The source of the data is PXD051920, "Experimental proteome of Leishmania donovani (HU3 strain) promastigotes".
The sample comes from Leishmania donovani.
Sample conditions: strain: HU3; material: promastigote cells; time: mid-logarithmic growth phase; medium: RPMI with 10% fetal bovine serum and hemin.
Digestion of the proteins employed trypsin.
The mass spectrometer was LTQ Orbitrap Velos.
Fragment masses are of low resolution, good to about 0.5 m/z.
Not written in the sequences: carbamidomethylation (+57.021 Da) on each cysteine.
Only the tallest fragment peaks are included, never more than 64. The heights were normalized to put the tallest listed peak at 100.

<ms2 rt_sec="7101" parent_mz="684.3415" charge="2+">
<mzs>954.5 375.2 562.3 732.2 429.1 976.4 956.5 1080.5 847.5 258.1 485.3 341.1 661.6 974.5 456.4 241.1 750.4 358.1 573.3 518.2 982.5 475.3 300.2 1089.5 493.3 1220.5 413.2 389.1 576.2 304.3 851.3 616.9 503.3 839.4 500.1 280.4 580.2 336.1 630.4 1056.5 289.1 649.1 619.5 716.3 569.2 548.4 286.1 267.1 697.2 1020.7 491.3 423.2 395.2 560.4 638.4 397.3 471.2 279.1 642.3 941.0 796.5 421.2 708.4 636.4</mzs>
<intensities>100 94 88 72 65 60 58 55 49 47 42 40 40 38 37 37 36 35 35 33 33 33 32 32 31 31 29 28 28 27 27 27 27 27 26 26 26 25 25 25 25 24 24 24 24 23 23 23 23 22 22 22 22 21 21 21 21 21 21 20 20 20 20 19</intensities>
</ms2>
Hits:
* YDLEDAVSVSAAK (0.99)
PTMs: none
Calculated mass: 1366.6616 Da
Mass error: +5.0 ppm
Explained intensity: 22%
Bond coverage: 8 of 12
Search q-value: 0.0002
Neutral mass: 1366.668 Da
Order not shown by the fragments: Y1-D2, V9-S10, A11-K13
Assigned peaks: 289.1 = y3 | 475.3 = y5 | 562.3 = y6 | 661.6 = y7 | 732.2 = y8 | 847.5 = y9 | 976.4 = y10 | 1089.5 = y11 | 279.1 = b2 | 636.4 = b5 | 503.3 = b4-H2O